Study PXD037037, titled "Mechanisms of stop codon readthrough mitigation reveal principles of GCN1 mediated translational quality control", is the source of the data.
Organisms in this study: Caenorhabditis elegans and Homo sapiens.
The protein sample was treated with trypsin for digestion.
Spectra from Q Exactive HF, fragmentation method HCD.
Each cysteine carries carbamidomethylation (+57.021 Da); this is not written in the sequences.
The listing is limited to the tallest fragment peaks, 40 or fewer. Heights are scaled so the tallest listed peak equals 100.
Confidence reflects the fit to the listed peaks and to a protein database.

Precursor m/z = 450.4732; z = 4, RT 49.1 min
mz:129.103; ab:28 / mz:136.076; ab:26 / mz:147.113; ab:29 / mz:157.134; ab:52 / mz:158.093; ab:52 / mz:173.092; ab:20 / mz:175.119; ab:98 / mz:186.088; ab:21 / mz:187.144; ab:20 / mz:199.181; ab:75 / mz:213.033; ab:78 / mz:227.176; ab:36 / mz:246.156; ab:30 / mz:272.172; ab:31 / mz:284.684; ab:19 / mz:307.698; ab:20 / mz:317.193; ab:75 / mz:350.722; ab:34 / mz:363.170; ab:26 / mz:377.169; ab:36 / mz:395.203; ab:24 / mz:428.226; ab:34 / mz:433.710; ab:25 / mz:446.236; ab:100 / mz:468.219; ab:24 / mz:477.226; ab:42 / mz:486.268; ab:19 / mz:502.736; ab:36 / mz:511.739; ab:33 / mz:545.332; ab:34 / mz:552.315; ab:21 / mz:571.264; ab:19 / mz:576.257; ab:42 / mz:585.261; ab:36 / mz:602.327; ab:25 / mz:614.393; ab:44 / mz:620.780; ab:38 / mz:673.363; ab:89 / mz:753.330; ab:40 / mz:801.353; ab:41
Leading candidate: SNEREHLSSEALEAAR (almost certain, 99%)
Modified residues: none; Chemical formula: C72H119N25O29; Bond coverage: 10 of 15; From protein: Large ribosomal subunit protein uL16 (rpl-10L, Q09533); Protein positions: 54-69; Order not shown by the fragments: S1-E5, S9-E10
Fragment matches: y1+ (175.119); y2+ (246.156); y3+ (317.193); y4+ (446.236); y11+++ (395.203); b6+ (753.330); b6++ (377.169); b7++ (433.710); b8++ (477.226); b10++ (585.261); b11++ (620.780); y1-NH3+ (158.093); y4-H2O+ (428.226); b8-H2O++ (468.219); b9-H2O++ (511.739); b10-H2O++ (576.257)